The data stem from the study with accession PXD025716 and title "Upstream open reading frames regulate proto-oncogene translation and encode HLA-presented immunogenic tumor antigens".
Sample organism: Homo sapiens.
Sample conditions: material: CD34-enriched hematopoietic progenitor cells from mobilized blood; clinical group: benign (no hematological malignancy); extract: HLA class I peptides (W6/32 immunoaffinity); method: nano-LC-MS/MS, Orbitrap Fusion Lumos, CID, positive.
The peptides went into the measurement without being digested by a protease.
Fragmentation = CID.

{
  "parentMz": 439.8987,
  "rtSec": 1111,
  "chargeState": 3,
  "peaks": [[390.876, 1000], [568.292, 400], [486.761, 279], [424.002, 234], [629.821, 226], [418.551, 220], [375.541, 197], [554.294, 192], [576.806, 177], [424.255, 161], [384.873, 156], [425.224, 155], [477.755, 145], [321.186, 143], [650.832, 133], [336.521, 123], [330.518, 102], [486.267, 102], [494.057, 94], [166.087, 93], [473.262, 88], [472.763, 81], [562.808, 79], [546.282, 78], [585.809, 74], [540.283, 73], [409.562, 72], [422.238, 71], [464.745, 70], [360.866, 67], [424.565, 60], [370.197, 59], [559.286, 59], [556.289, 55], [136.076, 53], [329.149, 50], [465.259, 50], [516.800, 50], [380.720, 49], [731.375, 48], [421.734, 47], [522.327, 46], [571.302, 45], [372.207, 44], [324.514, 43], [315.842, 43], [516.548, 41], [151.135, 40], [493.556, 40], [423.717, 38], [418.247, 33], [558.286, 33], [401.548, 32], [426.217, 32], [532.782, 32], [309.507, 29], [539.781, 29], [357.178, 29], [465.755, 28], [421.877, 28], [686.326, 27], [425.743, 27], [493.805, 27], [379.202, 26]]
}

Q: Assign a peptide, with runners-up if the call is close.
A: RRYRQQTYF, 95%

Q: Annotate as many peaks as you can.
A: {"136.08": "Y immonium", "166.09": "y1+", "329.15": "y2+", "372.21": "b5-NH3++", "380.72": "b5++", "486.27": "b7-H2O++", "486.76": "b7-NH3++", "568.29": "b8-NH3++", "576.81": "b8++"}

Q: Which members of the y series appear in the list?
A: y1 and y2.

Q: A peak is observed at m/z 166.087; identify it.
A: m/z 166.087 corresponds to y1+, i.e. the last residue (F), charge 1+.

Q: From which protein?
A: Abnormal spindle-like microcephaly-associated protein (ASPM, Q8IZT6), residues 2201 to 2209.

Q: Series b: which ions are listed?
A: b5 and b8.